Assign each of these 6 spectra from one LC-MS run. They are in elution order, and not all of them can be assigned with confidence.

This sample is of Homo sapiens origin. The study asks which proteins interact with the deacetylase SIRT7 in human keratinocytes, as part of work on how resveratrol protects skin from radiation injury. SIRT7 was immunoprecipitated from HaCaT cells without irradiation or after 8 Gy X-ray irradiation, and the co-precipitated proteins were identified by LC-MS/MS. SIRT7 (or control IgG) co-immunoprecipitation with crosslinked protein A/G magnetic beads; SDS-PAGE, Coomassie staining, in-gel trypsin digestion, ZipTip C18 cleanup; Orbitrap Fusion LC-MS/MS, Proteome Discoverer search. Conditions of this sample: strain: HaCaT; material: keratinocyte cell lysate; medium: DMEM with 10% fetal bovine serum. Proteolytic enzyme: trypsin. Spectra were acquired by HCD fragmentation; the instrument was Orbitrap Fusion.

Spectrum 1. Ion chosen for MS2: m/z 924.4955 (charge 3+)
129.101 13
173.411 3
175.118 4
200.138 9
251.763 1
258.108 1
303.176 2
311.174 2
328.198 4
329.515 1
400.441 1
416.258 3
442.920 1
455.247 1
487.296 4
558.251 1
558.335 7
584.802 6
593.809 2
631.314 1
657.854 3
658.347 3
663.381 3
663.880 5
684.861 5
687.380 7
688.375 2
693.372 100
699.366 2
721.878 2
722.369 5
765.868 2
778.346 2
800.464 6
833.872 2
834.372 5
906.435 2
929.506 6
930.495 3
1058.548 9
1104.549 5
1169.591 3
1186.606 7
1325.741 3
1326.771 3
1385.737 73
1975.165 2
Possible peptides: {"KAGALLM(+15.99)DLETPEEMQARSLGRPIK via the M+1 peak": 0.35}
Labelled peaks: 200.138: b2 | 328.198: b4 | 929.506: b9 | 1058.548: b10 | 129.101: y1-H2O | 684.861: y12-NH3²⁺ | 311.174: b4-NH3 | 1385.737: p²⁺

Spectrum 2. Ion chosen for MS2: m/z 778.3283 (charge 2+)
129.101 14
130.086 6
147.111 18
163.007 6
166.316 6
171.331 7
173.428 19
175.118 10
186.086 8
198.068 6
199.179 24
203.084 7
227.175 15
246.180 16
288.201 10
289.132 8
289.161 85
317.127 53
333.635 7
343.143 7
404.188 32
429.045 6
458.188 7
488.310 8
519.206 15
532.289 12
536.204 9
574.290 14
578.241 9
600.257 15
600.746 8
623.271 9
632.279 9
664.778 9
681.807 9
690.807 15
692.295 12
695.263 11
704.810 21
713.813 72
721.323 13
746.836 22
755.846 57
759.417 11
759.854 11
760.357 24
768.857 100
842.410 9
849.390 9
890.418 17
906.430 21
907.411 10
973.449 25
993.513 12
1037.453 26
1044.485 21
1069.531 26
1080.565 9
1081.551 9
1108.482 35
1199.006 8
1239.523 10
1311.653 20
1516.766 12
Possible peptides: {"MGQMAMGGAM(+15.99)GIN(+0.98)NR": 0.75, "MGQMAM(+15.99)GGAMGIN(+0.98)NR": 0.20}
Labelled peaks (best match): 175.118: y1 | 289.161: y2 | 404.188: y3 | 574.290: y5 | 721.323: y6 | 849.390: y8 | 1037.453: y10 | 1108.482: y11 | 1239.523: y12 | 317.127: b3 | 519.206: b5 | 842.410: y9-CH4SO | 973.449: y10-CH4SO | 1044.485: y11-CH4SO | 289.132: a3 | 186.086: int(GGA)

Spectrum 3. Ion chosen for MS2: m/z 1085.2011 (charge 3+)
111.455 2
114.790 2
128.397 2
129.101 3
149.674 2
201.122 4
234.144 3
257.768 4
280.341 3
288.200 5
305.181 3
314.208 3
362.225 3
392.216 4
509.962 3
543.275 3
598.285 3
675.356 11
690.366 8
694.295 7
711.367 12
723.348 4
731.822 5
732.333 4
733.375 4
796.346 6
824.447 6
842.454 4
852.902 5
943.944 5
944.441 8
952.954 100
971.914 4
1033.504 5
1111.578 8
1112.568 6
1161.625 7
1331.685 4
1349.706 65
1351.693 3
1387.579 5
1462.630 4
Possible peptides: {"SRLEQEIATYRSLLEGQEDHYNNLSASK via the M+2 peak": 0.70, "SRLEQ(+0.98)EIATYRSLLEGQEDHYNNLSASK via the M+1 peak": 0.15}
Labelled peaks (best match): 234.144: y2 | 305.181: y3 | 392.216: y4 | 733.375: y7 | 1033.504: y9 | 1462.630: y13 | 731.822: y13²⁺ | 796.346: y14²⁺ | 852.902: y15²⁺ | 952.954: y17²⁺ | 129.101: y1-H2O | 943.944: y17-H2O²⁺ | 944.441: y17-NH3²⁺ | 201.122: int(SL) | 314.208: int(SLL)

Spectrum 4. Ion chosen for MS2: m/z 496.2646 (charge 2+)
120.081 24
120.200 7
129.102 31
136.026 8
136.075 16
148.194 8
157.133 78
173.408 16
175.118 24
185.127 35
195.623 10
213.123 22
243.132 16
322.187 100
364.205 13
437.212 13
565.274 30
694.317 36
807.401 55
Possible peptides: {"AILEQN(+0.98)FR": 0.99}
Mods: deamidation on N6
Calculated monoisotopic mass: 990.5134 Da
Labelled peaks: 175.118: y1 | 322.187: y2 | 437.212: y3 | 565.274: y4 | 694.317: y5 | 807.401: y6 | 185.127: b2 | 157.133: a2 | 243.132: int(LE) | 120.081: imm. F

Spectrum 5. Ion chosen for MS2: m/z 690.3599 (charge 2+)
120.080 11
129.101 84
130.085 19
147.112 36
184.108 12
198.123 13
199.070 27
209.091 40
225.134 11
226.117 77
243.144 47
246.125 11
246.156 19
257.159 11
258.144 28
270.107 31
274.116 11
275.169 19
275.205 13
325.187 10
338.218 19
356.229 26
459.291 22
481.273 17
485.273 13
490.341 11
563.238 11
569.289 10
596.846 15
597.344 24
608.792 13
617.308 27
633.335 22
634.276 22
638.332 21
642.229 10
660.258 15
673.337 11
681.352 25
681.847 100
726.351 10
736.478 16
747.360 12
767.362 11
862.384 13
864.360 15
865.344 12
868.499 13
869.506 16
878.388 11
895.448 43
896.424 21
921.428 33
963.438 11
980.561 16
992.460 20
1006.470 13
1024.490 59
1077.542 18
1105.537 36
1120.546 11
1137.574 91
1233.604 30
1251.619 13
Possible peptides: {"NKLEGLEDALQK, carrying a sodium ion in place of a proton (+21.982 Da) at an undetermined site": 0.90}
Labelled peaks: 147.112: y1 | 275.169: y2 | 459.291: y4 | 895.448: y8 | 1024.490: y9 | 1137.574: y10 | 569.289: y10²⁺ | 633.335: y11²⁺ | 243.144: b2 | 356.229: b3 | 485.273: b4 | 921.428: b8 | 992.460: b9 | 1105.537: b10 | 1233.604: b11 | 617.308: b11²⁺ | 129.101: y1-H2O | 130.085: y1-NH3 | 257.159: y2-H2O | 258.144: y2-NH3 | 1006.470: y9-H2O | 1120.546: y10-NH3 | 225.134: b2-H2O | 226.117: b2-NH3 | 338.218: b3-H2O | 608.792: b11-NH3²⁺ | 681.352: p-H2O²⁺ | 681.847: p-NH3²⁺

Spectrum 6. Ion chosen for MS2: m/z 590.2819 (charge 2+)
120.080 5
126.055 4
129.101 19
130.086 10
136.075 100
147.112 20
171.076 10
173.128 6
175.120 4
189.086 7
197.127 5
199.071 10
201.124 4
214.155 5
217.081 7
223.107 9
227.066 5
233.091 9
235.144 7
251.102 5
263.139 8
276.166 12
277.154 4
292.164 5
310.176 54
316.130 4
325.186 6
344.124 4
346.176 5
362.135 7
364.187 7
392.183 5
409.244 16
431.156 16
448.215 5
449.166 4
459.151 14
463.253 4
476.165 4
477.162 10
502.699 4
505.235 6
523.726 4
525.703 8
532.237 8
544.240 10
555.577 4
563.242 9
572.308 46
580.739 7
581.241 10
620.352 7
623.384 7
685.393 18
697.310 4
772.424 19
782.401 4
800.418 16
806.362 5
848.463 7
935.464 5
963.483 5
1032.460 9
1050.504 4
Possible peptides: {"ESYS(+27.99)IYVYK": 0.90}
Mods: formylation on S4
Calculated monoisotopic mass: 1178.5496 Da
Labelled peaks: 147.112: y1 | 310.176: y2 | 409.244: y3 | 572.308: y4 | 685.393: y5 | 800.418: y6 | 963.483: y7 | 1050.504: y8 | 217.081: b2 | 129.101: y1-H2O | 130.086: y1-NH3 | 292.164: y2-H2O | 782.401: y6-H2O | 199.071: b2-H2O | 362.135: b3-H2O | 477.162: b4-H2O | 189.086: a2 | 223.107: int(SY-CO) | 233.091: int(SY-H2O) | 235.144: int(YV-CO) | 251.102: int(SY) | 263.139: int(YV) | 277.154: int(IY) | 392.183: int(YS(+27.99)I) | 136.075: imm. Y